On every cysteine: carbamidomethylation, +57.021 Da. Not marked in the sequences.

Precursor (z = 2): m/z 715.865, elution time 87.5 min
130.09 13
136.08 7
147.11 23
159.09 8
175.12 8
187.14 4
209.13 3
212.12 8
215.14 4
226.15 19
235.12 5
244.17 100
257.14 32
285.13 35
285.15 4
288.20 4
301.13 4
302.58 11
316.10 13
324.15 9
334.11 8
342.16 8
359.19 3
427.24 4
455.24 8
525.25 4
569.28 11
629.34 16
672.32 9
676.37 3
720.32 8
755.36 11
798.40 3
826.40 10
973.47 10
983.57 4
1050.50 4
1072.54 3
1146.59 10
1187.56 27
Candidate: HFGLNWAFVDPK
Assignment confidence: 99%
Alternative assignments: none found
PTMs: none
Chemical formula: C70H95N17O16
Matched intensity: 75%
Cleavages seen: 10 of 11
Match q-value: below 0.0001
Source protein: UPF0548 protein At2g17695 family (KK1_001232, A0A151SJR5)
Protein's organism: Cajanus cajan
Precursor neutral mass: 1429.715 Da
Residues the ladder does not order: H1-F2
Fragment matches: [(147.11, "y1 +K"), (244.17, "y2 +P"), (359.19, "y3 +D"), (676.37, "y6 +AFV"), (1146.59, "y10"), (285.13, "b2 +HF"), (342.16, "b3 +G"), (455.24, "b4 +L"), (569.28, "b5 +N"), (755.36, "b6 +W"), (826.40, "b7 +A"), (973.47, "b8 +F"), (1072.54, "b9 +V"), (1187.56, "b10 +D"), (130.09, "y1-NH3"), (226.15, "y2-H2O"), (324.15, "b3-H2O"), (257.14, "a2"), (427.24, "a4"), (798.40, "a7"), (285.15, "internal-GLN"), (301.13, "internal-NW"), (159.09, "W immonium")]

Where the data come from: Sample source (organism): Cajanus cajan. Recorded for this sample: material: leaf. The sample was digested using trypsin. Instrument: Q Exactive HF.